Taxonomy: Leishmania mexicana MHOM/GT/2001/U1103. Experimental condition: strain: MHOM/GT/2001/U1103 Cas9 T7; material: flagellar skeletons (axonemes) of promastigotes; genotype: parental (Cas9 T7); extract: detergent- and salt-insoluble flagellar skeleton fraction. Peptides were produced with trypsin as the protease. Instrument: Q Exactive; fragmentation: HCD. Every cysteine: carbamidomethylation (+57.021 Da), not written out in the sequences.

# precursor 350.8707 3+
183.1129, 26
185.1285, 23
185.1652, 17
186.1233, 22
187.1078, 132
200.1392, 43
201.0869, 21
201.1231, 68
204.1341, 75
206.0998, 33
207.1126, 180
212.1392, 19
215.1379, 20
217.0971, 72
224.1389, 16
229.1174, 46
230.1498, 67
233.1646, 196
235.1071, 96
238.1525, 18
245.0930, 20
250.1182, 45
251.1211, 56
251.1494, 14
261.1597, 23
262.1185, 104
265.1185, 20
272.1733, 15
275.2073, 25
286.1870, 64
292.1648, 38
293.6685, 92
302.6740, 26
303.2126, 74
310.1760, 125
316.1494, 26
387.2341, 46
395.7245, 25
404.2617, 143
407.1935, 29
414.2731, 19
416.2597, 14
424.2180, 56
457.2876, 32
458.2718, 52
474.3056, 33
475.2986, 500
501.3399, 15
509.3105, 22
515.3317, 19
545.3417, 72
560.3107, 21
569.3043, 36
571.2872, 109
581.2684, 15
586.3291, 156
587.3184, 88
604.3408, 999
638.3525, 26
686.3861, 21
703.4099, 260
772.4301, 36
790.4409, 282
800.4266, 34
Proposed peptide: LFSVEATKR
Confidence: secure, 99%
PTMs: none | Calculated mass: 1049.5869 Da | Precursor mass error: +3.2 ppm | Bond coverage: 6 of 8 | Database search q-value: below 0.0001 | Measured neutral mass: 1049.590 Da
Peak labels:
183.1129, 26 unassigned
185.1285, 23 unassigned
185.1652, 17 unassigned
186.1233, 22 unassigned
187.1078, 132 int. SV
200.1392, 43 unassigned
201.0869, 21 int. EA
201.1231, 68 int. VE-CO
204.1341, 75 unassigned
206.0998, 33 unassigned
207.1126, 180 int. FS-CO
212.1392, 19 int. TK-H2O
215.1379, 20 unassigned
217.0971, 72 int. FS-H2O
224.1389, 16 unassigned
229.1174, 46 int. VE
230.1498, 67 int. TK
233.1646, 196 a2
235.1071, 96 int. FS
238.1525, 18 y4^2
245.0930, 20 unassigned
250.1182, 45 unassigned
251.1211, 56 unassigned
251.1494, 14 unassigned
261.1597, 23 b2
262.1185, 104 unassigned
265.1185, 20 unassigned
272.1733, 15 unassigned
275.2073, 25 unassigned
286.1870, 64 y2-NH3
292.1648, 38 unassigned
293.6685, 92 y5-H2O^2
302.6740, 26 y5^2
303.2126, 74 y2
310.1760, 125 unassigned
316.1494, 26 int. SVE
387.2341, 46 y3-NH3
395.7245, 25 y7^2
404.2617, 143 y3
407.1935, 29 unassigned
414.2731, 19 unassigned
416.2597, 14 unassigned
424.2180, 56 unassigned
457.2876, 32 y4-H2O
458.2718, 52 y4-NH3
474.3056, 33 unassigned
475.2986, 500 y4
501.3399, 15 unassigned
509.3105, 22 unassigned
515.3317, 19 unassigned
545.3417, 72 unassigned
560.3107, 21 unassigned
569.3043, 36 unassigned
571.2872, 109 unassigned
581.2684, 15 unassigned
586.3291, 156 y5-H2O
587.3184, 88 y5-NH3
604.3408, 999 y5
638.3525, 26 unassigned
686.3861, 21 y6-NH3
703.4099, 260 y6
772.4301, 36 y7-H2O
790.4409, 282 y7
800.4266, 34 unassigned